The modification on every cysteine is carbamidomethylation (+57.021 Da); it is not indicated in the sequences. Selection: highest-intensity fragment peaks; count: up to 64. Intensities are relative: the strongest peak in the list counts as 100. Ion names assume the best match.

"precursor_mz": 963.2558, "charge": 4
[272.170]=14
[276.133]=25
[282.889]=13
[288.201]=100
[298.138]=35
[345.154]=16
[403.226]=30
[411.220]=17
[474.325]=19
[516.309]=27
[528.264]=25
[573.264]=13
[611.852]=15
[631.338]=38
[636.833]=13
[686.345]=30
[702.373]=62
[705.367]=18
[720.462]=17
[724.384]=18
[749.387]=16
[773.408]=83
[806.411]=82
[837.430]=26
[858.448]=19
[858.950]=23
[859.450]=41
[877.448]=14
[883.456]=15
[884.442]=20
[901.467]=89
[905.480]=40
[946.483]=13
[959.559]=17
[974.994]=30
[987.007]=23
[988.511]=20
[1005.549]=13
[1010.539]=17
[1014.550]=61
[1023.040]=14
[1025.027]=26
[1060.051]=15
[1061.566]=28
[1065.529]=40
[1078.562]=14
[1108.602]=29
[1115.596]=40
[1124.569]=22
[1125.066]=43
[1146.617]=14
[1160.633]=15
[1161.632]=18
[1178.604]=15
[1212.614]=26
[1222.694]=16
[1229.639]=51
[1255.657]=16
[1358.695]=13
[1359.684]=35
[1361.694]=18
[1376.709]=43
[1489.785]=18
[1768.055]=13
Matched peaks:
- 288.201: y(2) +LR
- 403.226: y(3) +D
- 516.309: y(4) +I
- 631.338: y(5) +D
- 702.373: y(6) +A
- 773.408: y(7) +A
- 901.467: y(8) +Q
- 1014.550: y(9) +I
- 1115.596: y(10) +T
- 1229.639: y(11) +N
- 1376.709: y(12) +F
- 1489.785: y(13) +L
- 276.133: b(3) +FGA
- 573.264: b(6) +PEA
- 686.345: b(7) +L
- 946.483: b(18)^2
- 974.994: b(19)^2 +G
- 1060.051: b(21)^2 +VA
- 1124.569: b(22)^2 +E
- 883.456: y(8)-18
- 884.442: y(8)-17
- 1212.614: y(11)-17
- 1358.695: y(12)-18
- 1359.684: y(12)-17
- 298.138: int. APE
- 411.220: int. PEAL
- 1125.066: b(22)^2 13C
Peptide matches:
1. FGAPEALFQPHLINVEGAGVAELLFNTIQAADIDLR - 0.99
Mods: none; Chemical formula: C176H273N45O52; Monoisotopic mass: 3849.0101 Da; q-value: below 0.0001; Taxon: Sparus aurata; Observed mass: 3848.994 Da
Probable second peptide in the scan: EVVEAVTIVETPPMMVVGVVGYVNTPR, charge 3, m/z 962.51; its peaks: y(2) 272.170, b(5) 528.264, y(6) 749.387, y(7) 806.411, y(8) 905.480, y(10) 1061.566, y(11) 1160.633

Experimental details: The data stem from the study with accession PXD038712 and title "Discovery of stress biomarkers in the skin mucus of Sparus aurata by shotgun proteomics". The biological source of the sample is Sparus aurata. Digestion was done with trypsin. These spectra were measured on Q Exactive.